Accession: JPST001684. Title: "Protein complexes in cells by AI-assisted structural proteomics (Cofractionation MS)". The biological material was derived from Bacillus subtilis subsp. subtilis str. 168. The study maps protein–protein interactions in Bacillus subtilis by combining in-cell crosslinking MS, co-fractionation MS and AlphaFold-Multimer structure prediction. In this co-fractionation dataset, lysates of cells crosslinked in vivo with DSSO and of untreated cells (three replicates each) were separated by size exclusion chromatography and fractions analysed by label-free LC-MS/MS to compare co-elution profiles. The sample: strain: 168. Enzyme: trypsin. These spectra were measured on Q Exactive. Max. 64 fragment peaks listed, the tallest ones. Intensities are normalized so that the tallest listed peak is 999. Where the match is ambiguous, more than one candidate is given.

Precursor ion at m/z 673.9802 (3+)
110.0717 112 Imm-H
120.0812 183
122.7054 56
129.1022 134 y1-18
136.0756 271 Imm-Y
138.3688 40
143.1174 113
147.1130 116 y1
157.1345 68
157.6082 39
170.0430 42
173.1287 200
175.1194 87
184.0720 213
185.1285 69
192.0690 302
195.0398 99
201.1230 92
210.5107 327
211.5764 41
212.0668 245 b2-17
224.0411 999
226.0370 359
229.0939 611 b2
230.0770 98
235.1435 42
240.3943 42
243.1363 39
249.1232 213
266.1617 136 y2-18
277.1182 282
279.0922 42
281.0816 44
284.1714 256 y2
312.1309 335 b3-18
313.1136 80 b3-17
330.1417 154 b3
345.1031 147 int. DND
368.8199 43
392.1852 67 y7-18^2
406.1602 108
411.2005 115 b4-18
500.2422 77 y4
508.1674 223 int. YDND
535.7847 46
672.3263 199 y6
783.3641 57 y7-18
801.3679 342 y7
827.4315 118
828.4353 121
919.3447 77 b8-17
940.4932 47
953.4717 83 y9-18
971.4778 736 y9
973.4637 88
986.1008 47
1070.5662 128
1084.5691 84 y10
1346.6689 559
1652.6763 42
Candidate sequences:
#1 NNTVYDNDIGIEATSEHK | firm
Calculated mass: 2018.9181 Da
Error: +0.3 ppm
Cleavages seen: 9 of 17
Protein: Uncharacterized protein YwoF (ywoF, P94576)
Location: 291-308
Species: Bacillus subtilis
Measured neutral mass: 2018.919 Da